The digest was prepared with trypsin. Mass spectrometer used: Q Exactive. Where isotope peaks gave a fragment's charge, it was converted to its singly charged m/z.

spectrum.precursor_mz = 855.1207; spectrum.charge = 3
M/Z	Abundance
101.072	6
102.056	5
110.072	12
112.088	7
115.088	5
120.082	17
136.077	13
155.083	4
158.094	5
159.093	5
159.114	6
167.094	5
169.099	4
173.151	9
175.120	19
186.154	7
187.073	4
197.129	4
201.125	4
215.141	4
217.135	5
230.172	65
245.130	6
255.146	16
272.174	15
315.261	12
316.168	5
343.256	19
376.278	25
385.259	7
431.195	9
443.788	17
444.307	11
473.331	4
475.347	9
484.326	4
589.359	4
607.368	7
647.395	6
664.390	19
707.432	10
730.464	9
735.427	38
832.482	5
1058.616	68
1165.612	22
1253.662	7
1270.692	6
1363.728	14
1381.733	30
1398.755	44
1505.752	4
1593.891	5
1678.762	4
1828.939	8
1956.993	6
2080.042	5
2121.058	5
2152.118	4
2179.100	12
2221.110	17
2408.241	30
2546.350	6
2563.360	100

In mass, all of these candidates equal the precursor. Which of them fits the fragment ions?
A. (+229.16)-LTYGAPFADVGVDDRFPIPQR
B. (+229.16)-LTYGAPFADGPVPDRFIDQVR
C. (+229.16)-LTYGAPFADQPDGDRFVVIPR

It is C, (+229.16)-LTYGAPFADQPDGDRFVVIPR.

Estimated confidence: 99%
Assigned peaks:
| m/z | ion |
|---|---|
| 175.120 | y1 |
| 272.174 | y2 |
| 385.259 | y3 |
| 484.326 | y4 |
| 730.464 | y6 |
| 443.788 | y7 2+ |
| 1058.616 | y9 |
| 1270.692 | y11 |
| 1398.755 | y12 |
| 1828.939 | y16 |
| 1956.993 | y18 |
| 2221.110 | y20 |
| 343.256 | b1 |
| 444.307 | b2 |
| 607.368 | b3 |
| 664.390 | b4 |
| 735.427 | b5 |
| 832.482 | b6 |
| 1165.612 | b9 |
| 1505.752 | b12 |
| 2080.042 | b17 |
| 2179.100 | b18 |
| 158.094 | y1-NH3 |
| 255.146 | y2-NH3 |
| 1253.662 | y11-NH3 |
| 1381.733 | y12-NH3 |
| 589.359 | b3-H2O |
| 315.261 | a1 |
| 707.432 | a5 |
| 2563.360 | precursor |
| 169.099 | int(AP) |
| 187.073 | int(AD) |
| 217.135 | int(PF-CO) |
| 245.130 | int(PF) |
| 316.168 | int(APF) |
| 431.195 | int(PFAD) |
| 101.072 | immonium Q |
| 112.088 | immonium R-NH3 |
| 120.082 | immonium F |
| 136.077 | immonium Y |
| 230.172 | tag ion |